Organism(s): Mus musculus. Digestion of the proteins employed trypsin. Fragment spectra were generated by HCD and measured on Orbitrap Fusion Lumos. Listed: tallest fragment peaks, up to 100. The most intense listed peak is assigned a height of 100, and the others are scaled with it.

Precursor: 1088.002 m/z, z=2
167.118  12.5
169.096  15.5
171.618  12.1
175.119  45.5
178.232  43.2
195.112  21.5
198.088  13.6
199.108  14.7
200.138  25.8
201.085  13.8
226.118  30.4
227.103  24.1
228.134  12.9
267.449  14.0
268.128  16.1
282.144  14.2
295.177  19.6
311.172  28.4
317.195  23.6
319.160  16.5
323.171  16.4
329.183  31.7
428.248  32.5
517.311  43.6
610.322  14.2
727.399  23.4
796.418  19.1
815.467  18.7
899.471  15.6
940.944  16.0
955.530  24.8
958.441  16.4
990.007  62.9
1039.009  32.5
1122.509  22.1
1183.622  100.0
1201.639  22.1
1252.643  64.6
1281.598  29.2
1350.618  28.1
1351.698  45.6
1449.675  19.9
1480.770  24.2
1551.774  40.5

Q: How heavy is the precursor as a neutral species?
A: 2173.989 Da = 2 × (m/z − 1.00728).

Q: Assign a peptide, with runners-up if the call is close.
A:
#1 AKEVAEVS[Phospho]PMS[Phospho]AANISIAAR | confident, 99%

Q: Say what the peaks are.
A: y(1) (175.119), b(2) (200.138), AE internal (201.085), NI internal (228.134), b(3)-H2O (311.172), y(3) (317.195), b(3) (329.183), b(4) (428.248), y(5) (517.311), b(6)-H2O (610.322), b(7) (727.399), b(8)-H3PO4 (796.418), y(8) (815.467), y(10)-H3PO4 (955.530), parent-H3PO4 2+ (1039.009), b(10) (1122.509), y(12)-H3PO4 (1183.622), y(12) (1281.598), y(13)-H3PO4 (1350.618), y(14)-H3PO4 (1449.675)

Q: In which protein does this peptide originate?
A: Voltage-dependent N-type calcium channel subunit alpha-1B (Cacna1b, O55017), residues 738 to 757.

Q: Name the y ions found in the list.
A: y1, y3, y5, y8 and y12.